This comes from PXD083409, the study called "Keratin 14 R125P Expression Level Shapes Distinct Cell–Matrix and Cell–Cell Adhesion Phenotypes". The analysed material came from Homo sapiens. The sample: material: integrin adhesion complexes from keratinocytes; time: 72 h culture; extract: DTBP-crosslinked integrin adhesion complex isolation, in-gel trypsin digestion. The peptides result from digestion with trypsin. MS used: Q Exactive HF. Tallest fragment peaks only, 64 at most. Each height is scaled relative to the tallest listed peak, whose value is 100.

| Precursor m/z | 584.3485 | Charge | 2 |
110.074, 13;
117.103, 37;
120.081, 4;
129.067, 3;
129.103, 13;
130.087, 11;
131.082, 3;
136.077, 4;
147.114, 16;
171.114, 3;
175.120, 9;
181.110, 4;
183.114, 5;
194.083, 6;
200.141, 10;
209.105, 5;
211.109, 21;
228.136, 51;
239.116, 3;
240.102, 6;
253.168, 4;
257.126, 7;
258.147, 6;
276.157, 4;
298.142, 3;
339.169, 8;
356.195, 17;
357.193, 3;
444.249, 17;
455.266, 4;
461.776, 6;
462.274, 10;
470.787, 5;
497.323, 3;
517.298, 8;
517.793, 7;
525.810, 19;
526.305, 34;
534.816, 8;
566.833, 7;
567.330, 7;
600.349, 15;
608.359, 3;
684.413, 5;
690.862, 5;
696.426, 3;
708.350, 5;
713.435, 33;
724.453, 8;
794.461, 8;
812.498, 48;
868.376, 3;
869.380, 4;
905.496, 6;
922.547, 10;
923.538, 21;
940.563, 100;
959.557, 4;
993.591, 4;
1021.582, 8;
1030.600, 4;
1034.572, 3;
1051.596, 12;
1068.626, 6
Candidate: VQQVLRPAEK
Confidence in the match: very strong, 99%
Modified residues: none; Theoretical neutral mass: 1166.6772 Da; Mass error: +4.5 ppm; Backbone bonds with an ion: 8 of 9; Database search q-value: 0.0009; Source protein: Laminin subunit beta-3 (LAMB3, Q13751); Residues: 1018-1027; Observed mass: 1166.682 Da; Specificity: one end was not made by the enzyme; Order not fixed by the main ion series: P7-A8
Interpreted peaks: 147.114: y1 +K; 276.157: y2 +E; 444.249: y4 +PA; 600.349: y5 +R; 713.435: y6 +L; 812.498: y7 +V; 940.563: y8 +Q; 470.787: y8(2+); 1068.626: y9 +Q; 534.816: y9(2+); 228.136: b2 +VQ; 356.195: b3 +Q; 455.266: b4 +V; 724.453: b6 +LR; 1021.582: b9 +PAE; 129.103: y1-18; 130.087: y1-17; 258.147: y2-18; 922.547: y8-18; 923.538: y8-17; 461.776: y8-18(2+); 462.274: y8-17(2+); 1051.596: y9-17; 525.810: y9-18(2+); 526.305: y9-17(2+); 211.109: b2-17; 339.169: b3-17; 200.141: a2; 993.591: a9; 257.126: int(QQ); 298.142: int(PAE); 497.323: int(QVLR)